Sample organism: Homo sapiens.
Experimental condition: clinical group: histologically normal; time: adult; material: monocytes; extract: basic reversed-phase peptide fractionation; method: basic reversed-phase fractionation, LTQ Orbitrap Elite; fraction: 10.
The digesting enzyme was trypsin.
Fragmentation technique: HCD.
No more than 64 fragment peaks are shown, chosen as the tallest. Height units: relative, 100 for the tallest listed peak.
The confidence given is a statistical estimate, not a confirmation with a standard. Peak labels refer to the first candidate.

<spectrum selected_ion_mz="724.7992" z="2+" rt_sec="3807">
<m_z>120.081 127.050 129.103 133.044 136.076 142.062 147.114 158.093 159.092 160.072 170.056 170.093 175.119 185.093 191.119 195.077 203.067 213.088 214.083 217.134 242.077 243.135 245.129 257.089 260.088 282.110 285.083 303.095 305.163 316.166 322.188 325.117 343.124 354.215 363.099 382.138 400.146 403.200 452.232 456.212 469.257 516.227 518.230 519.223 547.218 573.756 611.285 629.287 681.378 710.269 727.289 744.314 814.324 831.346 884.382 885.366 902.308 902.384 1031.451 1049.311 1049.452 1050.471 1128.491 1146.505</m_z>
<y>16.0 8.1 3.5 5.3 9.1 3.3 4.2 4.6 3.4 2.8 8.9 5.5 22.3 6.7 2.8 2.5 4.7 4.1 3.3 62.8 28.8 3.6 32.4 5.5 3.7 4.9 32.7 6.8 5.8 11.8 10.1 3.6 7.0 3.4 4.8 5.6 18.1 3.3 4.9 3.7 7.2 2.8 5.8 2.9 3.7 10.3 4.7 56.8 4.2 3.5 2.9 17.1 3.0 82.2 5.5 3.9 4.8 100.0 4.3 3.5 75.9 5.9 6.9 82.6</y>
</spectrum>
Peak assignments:
* 175.119 = y1 +R
* 322.188 = y2 +F
* 469.257 = y3 +F
* 629.287 = y4 +C(+57.02)
* 744.314 = y5 +D
* 831.346 = y6 +S
* 902.384 = y7 +A
* 1049.452 = y8 +F
* 1146.505 = y9 +P
* 573.756 = y9++
* 303.095 = b3 +(+43.01)-GSD
* 400.146 = b4 +P
* 547.218 = b5 +F
* 158.093 = y1-NH3
* 305.163 = y2-NH3
* 452.232 = y3-NH3
* 727.289 = y5-NH3
* 814.324 = y6-NH3
* 885.366 = y7-NH3
* 1031.451 = y8-H2O
* 516.227 = y8-H2O++
* 1128.491 = y9-H2O
* 170.056 = b2-H2O
* 285.083 = b3-H2O
* 382.138 = b4-H2O
* 160.072 = a2
* 519.223 = a5
* 185.093 = internal DP-CO
* 203.067 = internal SD
* 213.088 = internal DP
* 217.134 = internal PF-CO
* 245.129 = internal PF
* 316.166 = internal PFA
* 363.099 = internal SDC(+57.02)
* 403.200 = internal PFAS
* 120.081 = immonium F
* 133.044 = immonium C(cam)
Peptide: (+43.01)-GSDPFASDC(+57.02)FFR
Certainty: 99%
Other candidates: n/a
Mods: carbamylation on the N-terminus and carbamidomethylation on C9; Elemental formula: C63H85N17O21S; Monoisotopic mass: 1447.5827 Da; Bond coverage: 9 of 11; Source protein: Epidermal growth factor receptor substrate 15 (EPS15, P42566); Precursor neutral mass: 1447.584 Da; Residues whose order the peaks leave open: G1-D3